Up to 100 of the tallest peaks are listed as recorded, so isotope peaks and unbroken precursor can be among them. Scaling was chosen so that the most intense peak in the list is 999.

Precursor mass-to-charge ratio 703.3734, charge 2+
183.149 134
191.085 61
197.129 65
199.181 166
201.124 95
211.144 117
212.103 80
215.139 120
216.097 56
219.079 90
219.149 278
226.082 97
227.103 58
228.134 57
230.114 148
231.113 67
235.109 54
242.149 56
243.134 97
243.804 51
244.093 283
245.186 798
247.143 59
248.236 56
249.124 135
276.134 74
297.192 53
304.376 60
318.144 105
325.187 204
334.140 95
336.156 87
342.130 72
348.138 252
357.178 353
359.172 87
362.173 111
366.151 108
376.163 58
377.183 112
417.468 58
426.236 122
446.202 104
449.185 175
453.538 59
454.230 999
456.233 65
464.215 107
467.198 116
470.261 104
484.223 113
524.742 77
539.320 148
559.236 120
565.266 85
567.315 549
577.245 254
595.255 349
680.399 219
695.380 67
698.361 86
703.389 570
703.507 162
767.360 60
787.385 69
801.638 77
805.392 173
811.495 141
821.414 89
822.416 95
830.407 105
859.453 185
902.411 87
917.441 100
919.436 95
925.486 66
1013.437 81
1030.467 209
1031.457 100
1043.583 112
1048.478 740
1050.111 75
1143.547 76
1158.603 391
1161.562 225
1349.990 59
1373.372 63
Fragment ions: 191.085 -> a2, 219.079 -> b2, 245.186 -> y2, 318.144 -> int SFT-H2O, 325.187 -> int PIN, 336.156 -> int SFT, 348.138 -> b3-H2O, 357.178 -> int INE, 359.172 -> int FTQ-H2O, 366.151 -> b3, 377.183 -> int FTQ, 449.185 -> b4-H2O, 454.230 -> int PINE, 464.215 -> int SFTQ, 467.198 -> b4, 470.261 -> int INEI, 567.315 -> int PINEI, 577.245 -> b5-H2O, 595.255 -> b5, 680.399 -> int PINEIL, 787.385 -> b7-H2O, 805.392 -> b7, 811.495 -> y7, 902.411 -> b8-NH3, 919.436 -> b8, 1030.467 -> b9-H2O, 1031.457 -> b9-NH3, 1048.478 -> b9, 1143.547 -> b10-H2O, 1161.562 -> b10
Suggested sequence: MSFTQPINEILI [almost certain, 99%]
Modifications: none
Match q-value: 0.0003
Protein match: Nucleoporin NUP82 (NUP82, P40368)
Specificity: one end was not made by the enzyme
Stretches of unproven order: M1-S2, P6-I7

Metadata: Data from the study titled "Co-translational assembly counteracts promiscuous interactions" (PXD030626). Taxon: Saccharomyces cerevisiae. Sample details: material: affinity pull-down eluate. Cleavage enzyme: trypsin. For these measurements the instrument was Orbitrap Fusion Lumos. These are deconvoluted peaks, so an ion of higher charge, the precursor included, can appear at its 1+ m/z.